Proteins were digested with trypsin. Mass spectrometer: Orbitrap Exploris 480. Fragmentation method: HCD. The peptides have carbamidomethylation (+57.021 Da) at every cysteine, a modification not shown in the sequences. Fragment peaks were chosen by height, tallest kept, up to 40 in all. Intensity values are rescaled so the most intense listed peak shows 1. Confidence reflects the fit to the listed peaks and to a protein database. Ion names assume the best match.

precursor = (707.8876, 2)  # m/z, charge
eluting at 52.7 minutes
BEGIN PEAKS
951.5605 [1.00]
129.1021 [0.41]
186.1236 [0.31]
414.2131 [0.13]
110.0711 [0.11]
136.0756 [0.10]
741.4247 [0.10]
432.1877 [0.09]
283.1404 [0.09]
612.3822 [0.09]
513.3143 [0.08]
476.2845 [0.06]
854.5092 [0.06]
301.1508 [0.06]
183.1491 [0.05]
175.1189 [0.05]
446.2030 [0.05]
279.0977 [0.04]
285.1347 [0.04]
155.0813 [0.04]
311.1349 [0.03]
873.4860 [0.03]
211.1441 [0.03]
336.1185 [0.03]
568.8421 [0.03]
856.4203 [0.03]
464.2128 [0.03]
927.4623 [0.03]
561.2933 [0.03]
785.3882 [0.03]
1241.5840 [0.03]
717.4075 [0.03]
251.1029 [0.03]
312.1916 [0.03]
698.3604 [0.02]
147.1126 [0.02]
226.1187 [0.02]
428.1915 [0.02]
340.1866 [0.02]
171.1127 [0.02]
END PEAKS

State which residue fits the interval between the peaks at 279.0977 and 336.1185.
A gap of 57.0208 fits glycine (G), residue mass 57.0215.

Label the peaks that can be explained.
y1 = 175.1189 | y5 = 513.3143 | y6 = 612.3822 | y7 = 741.4247 | y8 = 854.5092 | y9 = 951.5605 | y9^2 = 476.2845 | y11^2 = 568.8421 | b2 = 279.0977 | b3 = 336.1185 | b4 = 464.2128 | b4-H2O = 446.2030 | b7-H2O = 785.3882 | a2 = 251.1029 | internal GP = 155.0813 | internal PI-CO = 183.1491 | internal GK = 186.1236 | internal PI = 211.1441 | internal DGK = 301.1508 | internal PIE = 340.1866 | imm Y = 136.0756

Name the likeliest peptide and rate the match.
YDGKPIEVGPLAR (0.99)

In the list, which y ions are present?
y1, y5, y6, y7, y8, y9 and y11.

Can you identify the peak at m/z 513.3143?
m/z 513.3143 corresponds to y5, i.e. the last 5 residues (GPLAR), charge 1+.